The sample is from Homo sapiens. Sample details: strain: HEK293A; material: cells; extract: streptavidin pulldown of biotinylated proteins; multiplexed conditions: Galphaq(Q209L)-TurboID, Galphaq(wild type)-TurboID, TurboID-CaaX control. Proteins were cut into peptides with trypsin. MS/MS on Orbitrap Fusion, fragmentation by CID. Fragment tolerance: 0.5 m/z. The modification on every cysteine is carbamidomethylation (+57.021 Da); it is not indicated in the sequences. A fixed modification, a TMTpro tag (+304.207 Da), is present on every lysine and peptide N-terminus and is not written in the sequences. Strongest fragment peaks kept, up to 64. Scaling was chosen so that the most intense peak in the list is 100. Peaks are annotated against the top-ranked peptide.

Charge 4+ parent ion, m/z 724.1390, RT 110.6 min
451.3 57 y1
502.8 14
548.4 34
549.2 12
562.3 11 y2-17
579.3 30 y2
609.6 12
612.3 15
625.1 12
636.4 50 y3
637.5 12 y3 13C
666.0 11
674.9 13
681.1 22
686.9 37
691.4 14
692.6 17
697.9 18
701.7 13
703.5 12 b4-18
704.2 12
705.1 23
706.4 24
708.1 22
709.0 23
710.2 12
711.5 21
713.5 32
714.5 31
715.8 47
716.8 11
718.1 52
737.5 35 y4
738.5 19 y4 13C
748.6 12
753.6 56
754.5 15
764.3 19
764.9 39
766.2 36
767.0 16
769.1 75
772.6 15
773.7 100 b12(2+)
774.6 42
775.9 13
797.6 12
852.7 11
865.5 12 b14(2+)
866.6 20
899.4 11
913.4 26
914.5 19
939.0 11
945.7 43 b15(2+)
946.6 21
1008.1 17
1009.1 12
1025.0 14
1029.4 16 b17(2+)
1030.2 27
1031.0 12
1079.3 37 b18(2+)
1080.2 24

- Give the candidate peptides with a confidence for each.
  VSMVHGSSLETLPSCPAVTGQK [99%]

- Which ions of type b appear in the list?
  b12, b14, b15, b17 and b18.